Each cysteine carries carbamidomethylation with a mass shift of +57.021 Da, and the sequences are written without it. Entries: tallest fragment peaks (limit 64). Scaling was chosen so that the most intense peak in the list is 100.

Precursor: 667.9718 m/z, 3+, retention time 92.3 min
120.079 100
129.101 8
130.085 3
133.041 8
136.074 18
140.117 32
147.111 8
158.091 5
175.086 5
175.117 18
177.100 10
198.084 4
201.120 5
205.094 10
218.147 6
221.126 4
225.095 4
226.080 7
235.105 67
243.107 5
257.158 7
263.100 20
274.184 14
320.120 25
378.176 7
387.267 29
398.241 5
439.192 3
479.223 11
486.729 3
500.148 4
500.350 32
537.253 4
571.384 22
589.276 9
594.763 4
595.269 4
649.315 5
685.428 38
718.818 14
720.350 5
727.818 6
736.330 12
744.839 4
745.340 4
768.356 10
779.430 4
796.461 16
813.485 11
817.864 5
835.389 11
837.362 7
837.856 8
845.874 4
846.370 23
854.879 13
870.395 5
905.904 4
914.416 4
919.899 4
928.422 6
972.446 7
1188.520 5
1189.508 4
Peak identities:
| m/z | ion |
|---|---|
| 147.111 | y1+ +K |
| 218.147 | y2+ +A |
| 378.176 | y3+ +C |
| 479.223 | y4+ +T |
| 835.389 | y8+ |
| 972.446 | y9+ +H |
| 486.729 | y9++ |
| 537.253 | y10++ +T |
| 1188.520 | y11+ +D |
| 594.763 | y11++ |
| 718.818 | y13++ +TF |
| 768.356 | y14++ +V |
| 870.395 | y16++ +GF |
| 263.100 | b2+ +DF |
| 320.120 | b3+ +G |
| 129.101 | y1-H2O+ |
| 130.085 | y1-NH3+ |
| 201.120 | y2-NH3+ |
| 235.105 | a2+ |
| 177.100 | int(FG-CO) |
| 205.094 | int(FG) |
| 120.079 | imm F |
| 133.041 | imm C(cam) |
| 595.269 | y11++ M+1 |
Suggested sequence: DFGFVTFDTHDAAVTCAK [99%]
Precursor mass error: -0.1 ppm
Order not shown by the fragments: D1-F2, T6-F7, D11-V14

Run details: The sample: organism: Nicotiana benthamiana. Enzyme: trypsin. How were the spectra acquired? On Orbitrap Exploris 480, using HCD.